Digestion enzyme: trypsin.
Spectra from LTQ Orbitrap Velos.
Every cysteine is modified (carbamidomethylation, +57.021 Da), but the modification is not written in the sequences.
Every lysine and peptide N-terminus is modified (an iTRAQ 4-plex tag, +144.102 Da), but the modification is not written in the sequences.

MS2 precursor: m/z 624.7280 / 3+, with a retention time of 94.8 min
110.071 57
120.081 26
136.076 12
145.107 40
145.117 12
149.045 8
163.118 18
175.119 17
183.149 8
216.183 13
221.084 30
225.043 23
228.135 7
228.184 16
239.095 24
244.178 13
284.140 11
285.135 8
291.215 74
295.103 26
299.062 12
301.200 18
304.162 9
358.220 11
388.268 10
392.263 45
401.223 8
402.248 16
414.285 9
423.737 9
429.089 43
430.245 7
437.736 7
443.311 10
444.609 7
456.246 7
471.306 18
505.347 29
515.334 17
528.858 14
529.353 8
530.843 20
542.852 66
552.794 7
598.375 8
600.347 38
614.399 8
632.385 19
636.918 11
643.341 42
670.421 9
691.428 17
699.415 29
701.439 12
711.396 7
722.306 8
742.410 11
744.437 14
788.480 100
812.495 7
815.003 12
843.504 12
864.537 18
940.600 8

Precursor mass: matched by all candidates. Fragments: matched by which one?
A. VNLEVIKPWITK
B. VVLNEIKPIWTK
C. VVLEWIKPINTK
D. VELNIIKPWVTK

A, namely VNLEVIKPWITK. The counts of b and y ions that match are 16 for A, 10 for B, 4 for C and 8 for D.

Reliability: 0.99
Interpreted peaks:
y1	291.215
y2	392.263
y3	505.347
y4	691.428
y5	788.480
y6 2+	530.843
y8 2+	636.918
y9 2+	701.439
y11 2+	815.003
b1	244.178
b2	358.220
b3	471.306
b4	600.347
b5	699.415
b6	812.495
b7 2+	542.852
a1	216.183
a3	443.311
int. NL	228.135
int. PW	284.140
int. WIT	401.223
int. NLEV	456.246
int. EVIK	614.399
whole tag	145.107